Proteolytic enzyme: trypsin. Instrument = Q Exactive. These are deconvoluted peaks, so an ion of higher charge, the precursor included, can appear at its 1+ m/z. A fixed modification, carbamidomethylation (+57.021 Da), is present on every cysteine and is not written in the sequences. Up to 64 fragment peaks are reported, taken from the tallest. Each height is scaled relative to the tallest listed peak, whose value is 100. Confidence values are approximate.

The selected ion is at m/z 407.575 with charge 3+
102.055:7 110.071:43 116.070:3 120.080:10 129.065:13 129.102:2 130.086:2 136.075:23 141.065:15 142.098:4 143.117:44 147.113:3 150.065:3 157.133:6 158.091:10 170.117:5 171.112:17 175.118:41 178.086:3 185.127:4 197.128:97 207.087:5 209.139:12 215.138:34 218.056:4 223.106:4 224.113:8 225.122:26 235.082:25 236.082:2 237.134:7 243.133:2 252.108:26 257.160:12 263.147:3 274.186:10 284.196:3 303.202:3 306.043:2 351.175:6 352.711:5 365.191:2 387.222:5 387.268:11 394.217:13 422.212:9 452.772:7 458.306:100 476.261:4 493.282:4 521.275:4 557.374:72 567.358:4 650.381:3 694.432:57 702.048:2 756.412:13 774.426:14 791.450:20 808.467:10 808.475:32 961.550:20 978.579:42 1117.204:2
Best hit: ELGLNHVAIVR
How sure: confident, 99%
Mods: none
Theoretical neutral mass: 1219.7037 Da
Share of listed intensity explained: 69%
Bond coverage: 8 of 10
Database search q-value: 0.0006
Precursor neutral mass: 1219.703 Da
Ion assignments: 458.306: y4, 557.374: y5, 694.432: y6, 143.117: int. LG-CO, 110.071: H immonium, 978.579: y9, 175.118: y1, 215.138: a2, 808.475: y7, 252.108: int. NH, 225.122: b2-H2O, 961.550: y9-NH3, 791.450: y7-NH3, 171.112: int. LG, 209.139: int. HV-CO, 257.160: y2-NH3, 387.268: y3, 158.091: y1-NH3, 274.186: y2, 422.212: int. GLNH, 224.113: int. NH-CO, 102.055: a1, 237.134: int. HV, 452.772: y8-NH3(2+), 351.175: int. NHV, 157.133: int. AI-CO, 185.127: int. AI, 284.196: int. LGL, 365.191: int. LNH, 243.133: b2